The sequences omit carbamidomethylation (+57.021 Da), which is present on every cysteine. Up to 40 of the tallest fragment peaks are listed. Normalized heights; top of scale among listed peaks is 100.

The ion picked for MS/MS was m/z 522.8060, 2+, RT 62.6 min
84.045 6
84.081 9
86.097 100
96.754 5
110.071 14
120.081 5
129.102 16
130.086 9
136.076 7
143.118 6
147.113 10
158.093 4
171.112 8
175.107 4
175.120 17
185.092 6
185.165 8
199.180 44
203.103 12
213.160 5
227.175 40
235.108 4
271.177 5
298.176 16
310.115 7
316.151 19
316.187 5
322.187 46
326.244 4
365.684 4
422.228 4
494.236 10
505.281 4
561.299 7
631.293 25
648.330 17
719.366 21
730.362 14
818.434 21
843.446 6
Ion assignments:
147.11 → y1
561.30 → y6
648.33 → y7
719.37 → y8
818.43 → y9
227.18 → b2
326.24 → b3
129.10 → y1-H2O
130.09 → y1-NH3
199.18 → a2
143.12 → internal VA-CO
171.11 → internal VA
185.17 → internal LV-CO
213.16 → internal LV
84.05 → Imm-Q-NH3
84.08 → Imm-K-NH3
86.10 → Imm-L/I
Best hit: ILVASGSAQAK (firm, 99%)
Modified residues: none; Formula: C45H81N13O15; Calculated monoisotopic mass: 1043.5975 Da; Precursor error: -0.1 ppm
Probable co-eluting peptide: TTIVHGDFR, charge 2, m/z 523.27; its peaks: y1 175.12, b2 203.10, b3 316.19, y2 322.19, y4 494.24, y5 631.29, y6 730.36, y7 843.45

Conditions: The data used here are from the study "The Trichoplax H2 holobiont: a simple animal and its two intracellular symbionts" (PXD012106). The sample was taken from Trichoplax sp. H2. The sample: material: whole animals. The peptides result from digestion with trypsin. Fragmentation by HCD; spectra measured on Q Exactive.